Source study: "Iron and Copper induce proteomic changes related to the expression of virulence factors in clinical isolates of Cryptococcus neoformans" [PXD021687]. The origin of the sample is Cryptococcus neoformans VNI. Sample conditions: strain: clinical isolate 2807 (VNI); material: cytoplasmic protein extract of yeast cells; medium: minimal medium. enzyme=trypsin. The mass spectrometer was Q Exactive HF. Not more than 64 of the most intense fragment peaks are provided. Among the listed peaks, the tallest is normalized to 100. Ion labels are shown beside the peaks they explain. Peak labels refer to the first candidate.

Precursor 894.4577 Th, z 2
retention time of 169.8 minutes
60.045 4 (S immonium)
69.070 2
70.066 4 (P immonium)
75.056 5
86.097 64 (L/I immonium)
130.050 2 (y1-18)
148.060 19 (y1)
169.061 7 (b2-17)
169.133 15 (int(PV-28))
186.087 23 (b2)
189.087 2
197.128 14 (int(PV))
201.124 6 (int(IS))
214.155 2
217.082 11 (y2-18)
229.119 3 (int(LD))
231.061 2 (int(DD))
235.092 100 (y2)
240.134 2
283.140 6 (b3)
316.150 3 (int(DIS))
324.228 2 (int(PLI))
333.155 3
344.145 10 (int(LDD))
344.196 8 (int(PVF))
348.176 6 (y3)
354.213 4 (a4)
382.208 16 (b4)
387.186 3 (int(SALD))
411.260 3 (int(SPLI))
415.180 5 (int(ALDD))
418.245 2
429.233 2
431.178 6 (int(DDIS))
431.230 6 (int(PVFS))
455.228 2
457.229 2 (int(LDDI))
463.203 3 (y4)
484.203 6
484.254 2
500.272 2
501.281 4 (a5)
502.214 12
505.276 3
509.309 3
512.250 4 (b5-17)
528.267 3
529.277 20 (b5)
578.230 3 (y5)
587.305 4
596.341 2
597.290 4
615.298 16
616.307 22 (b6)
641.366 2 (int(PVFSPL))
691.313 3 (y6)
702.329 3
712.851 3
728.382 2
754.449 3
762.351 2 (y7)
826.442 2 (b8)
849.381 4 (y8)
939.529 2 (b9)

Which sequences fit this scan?
1. GQPVFSPLISALDDISE (confidence 0.99)